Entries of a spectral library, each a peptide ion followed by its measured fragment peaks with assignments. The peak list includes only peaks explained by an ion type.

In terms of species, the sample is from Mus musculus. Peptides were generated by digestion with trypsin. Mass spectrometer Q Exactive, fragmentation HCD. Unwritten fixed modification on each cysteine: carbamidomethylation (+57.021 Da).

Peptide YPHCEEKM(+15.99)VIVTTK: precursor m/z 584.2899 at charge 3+
[130.09, 23] = y1-NH3
[136.08, 76] = imm Y
[147.11, 36] = y1
[185.16, 7] = internal VI-CO
[213.16, 9] = internal VI
[230.15, 11] = y2-H2O
[233.13, 22] = a2
[235.12, 24] = internal PH
[248.16, 34] = y2
[261.12, 37] = b2
[262.09, 9] = internal CE-CO
[290.08, 6] = internal CE
[298.10, 25] = internal HC
[349.21, 36] = y3
[360.20, 5] = internal M(+15.99)VI
[372.24, 16] = y7-CH4SO(2+)
[380.17, 10] = b3-H2O
[398.18, 8] = b3
[404.23, 11] = y7(2+)
[409.13, 11] = internal HCE-H2O
[419.12, 6] = internal CEE
[427.14, 17] = internal HCE
[448.28, 37] = y4
[472.70, 9] = b7(2+)
[497.58, 100] = y12(3+)
[523.80, 8] = y9-H2O(2+)
[529.93, 45] = y13(3+)
[556.18, 28] = internal HCEE
[561.36, 59] = y5
[562.96, 19] = p-CH4SO(3+)
[578.62, 14] = p-NH3(3+)
[595.75, 7] = b9(2+)
[645.34, 23] = y11-CH4SO(2+)
[652.29, 6] = b10(2+)
[660.43, 55] = y6
[677.34, 25] = y11(2+)
[713.87, 30] = y12-CH4SO(2+)
[743.47, 25] = y7-CH4SO
[745.87, 49] = y12(2+)
[762.40, 10] = y13-CH4SO(2+)
[794.40, 19] = y13(2+)
[807.47, 20] = y7
[816.30, 13] = b6
[944.40, 15] = b7
P(correct): 0.99

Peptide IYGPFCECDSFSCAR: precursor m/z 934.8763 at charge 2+
[136.08, 32] = imm Y
[155.08, 29] = internal GP
[175.12, 20] = y1
[217.13, 27] = internal PF-CO
[245.13, 16] = internal PF
[246.16, 18] = y2
[249.16, 49] = a2
[277.15, 15] = b2
[302.15, 16] = internal GPF
[405.16, 14] = internal PFC
[406.19, 16] = y3
[462.18, 11] = internal GPFC
[493.22, 39] = y4
[640.29, 25] = y5
[646.23, 10] = y10(2+)
[727.32, 65] = y6
[759.28, 9] = y12-H2O(2+)
[768.29, 98] = y12(2+)
[796.80, 73] = y13(2+)
[797.30, 79] = y13(2+) isotope
[842.34, 34] = y7
[878.33, 19] = y14(2+)
[878.84, 25] = y14(2+) isotope
[1002.37, 92] = y8
[1131.42, 100] = y9
[1274.43, 14] = y10-NH3
[1291.45, 100] = y10
[1438.51, 41] = y11
[1535.57, 17] = y12
[1592.60, 61] = y13
P(correct): 0.99

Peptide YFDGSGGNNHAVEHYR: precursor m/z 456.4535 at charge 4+
[136.08, 100] = imm Y
[175.12, 22] = y1
[283.14, 30] = a2
[311.14, 4] = b2
[338.18, 8] = y2
[475.24, 9] = y3
[598.78, 4] = y10(2+)
[604.28, 13] = y4
[618.78, 5] = y11-NH3(2+)
[627.29, 15] = y11(2+)
[670.81, 5] = y12(2+)
[699.31, 4] = y13(2+)
[703.35, 13] = y5
[756.83, 3] = y14(2+)
[774.39, 15] = y6
[911.45, 6] = y7
P(correct): 0.99